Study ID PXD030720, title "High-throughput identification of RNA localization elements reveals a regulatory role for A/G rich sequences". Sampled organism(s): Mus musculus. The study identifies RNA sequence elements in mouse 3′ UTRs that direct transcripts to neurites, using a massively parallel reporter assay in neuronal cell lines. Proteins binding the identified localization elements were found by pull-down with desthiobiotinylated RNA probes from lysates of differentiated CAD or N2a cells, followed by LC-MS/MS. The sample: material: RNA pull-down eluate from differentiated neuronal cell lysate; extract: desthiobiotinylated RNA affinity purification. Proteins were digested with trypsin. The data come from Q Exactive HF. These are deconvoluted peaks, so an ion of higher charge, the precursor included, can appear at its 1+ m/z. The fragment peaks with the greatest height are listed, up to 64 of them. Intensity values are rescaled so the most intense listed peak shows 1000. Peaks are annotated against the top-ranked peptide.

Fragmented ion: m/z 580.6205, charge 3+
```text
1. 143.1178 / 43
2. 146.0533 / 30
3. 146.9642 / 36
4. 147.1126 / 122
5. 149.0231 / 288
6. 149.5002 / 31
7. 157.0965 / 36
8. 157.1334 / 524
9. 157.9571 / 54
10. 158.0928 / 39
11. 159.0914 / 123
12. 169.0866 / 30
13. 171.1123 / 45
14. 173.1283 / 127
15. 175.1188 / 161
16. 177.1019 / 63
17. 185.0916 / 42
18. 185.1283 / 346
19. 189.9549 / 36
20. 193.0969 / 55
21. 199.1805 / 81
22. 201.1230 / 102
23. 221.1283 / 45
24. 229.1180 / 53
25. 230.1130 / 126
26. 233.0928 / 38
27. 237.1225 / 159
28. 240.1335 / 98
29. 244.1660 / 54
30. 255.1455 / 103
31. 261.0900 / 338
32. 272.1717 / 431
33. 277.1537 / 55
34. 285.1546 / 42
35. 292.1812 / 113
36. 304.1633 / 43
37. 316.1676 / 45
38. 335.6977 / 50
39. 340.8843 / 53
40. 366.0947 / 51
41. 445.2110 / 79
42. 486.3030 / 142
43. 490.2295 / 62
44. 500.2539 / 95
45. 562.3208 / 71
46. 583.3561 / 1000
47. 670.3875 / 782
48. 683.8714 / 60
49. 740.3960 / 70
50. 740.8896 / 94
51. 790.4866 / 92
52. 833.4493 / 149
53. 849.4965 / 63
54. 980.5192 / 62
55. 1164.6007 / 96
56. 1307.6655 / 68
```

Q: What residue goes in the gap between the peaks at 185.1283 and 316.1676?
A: The interval measures 131.0393 and matches methionine (M), residue mass 131.0405.

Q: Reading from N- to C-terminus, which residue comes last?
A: R, arginine.

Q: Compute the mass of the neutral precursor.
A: Evaluating 3 × (m/z − 1.00728) gives 1738.840 Da.

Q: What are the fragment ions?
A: 583.36 y5, 670.39 y6, 157.13 a2, 272.17 y2, 185.13 b2, 261.09 internal ME, 175.12 y1, 833.45 y7, 486.30 y4, 292.18 y5++, 255.15 y2-NH3, 1164.60 y10, 445.21 b4, 980.52 y8, 335.70 y6++, 316.17 b3, 185.09 internal PS, 158.09 y1-NH3, 157.10 internal PS-CO

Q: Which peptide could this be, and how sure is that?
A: AIMEMPSFYSPTLPR
Estimated probability: 99%

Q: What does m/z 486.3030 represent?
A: The peak at m/z 486.3030 is the ion y4, which here means the last 4 residues (TLPR), charge 1+.

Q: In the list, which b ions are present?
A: b2, b3 and b4.